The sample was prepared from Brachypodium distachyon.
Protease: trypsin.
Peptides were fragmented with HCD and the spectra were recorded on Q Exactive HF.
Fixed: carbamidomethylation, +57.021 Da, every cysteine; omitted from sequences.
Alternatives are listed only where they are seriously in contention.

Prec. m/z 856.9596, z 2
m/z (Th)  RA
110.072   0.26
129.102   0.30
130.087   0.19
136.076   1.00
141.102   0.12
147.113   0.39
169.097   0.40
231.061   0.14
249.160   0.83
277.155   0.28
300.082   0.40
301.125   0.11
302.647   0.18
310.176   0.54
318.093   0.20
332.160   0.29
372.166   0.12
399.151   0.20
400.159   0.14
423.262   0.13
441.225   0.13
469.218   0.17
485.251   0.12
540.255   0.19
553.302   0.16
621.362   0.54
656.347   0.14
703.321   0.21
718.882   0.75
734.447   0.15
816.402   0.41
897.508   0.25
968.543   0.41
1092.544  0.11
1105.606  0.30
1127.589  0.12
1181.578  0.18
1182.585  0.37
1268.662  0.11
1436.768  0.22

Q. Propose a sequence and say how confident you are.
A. YLPAYHAYLPTLYK
Estimated confidence: confident

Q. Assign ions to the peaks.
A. {"imm. H": 110.07, "y(1)-H2O": 129.10, "y(1)-NH3": 130.09, "imm. Y": 136.08, "internal PA-CO": 141.10, "y(1)": 147.11, "internal PA": 169.10, "a(2)": 249.16, "b(2)": 277.16, "y(2)": 310.18, "internal PAY": 332.16, "internal AYH": 372.17, "y(3)": 423.26, "internal PAYH": 469.22, "internal HAYL": 485.25, "internal PAYHA": 540.26, "y(9)²⁺": 553.30, "y(5)": 621.36, "internal PAYHAY": 703.32, "y(12)²⁺": 718.88, "y(6)": 734.45, "b(7)": 816.40, "y(7)": 897.51, "y(8)": 968.54, "b(9)": 1092.54, "y(9)": 1105.61, "y(10)": 1268.66, "y(12)": 1436.77}

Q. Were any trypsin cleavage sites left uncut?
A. Zero missed sites.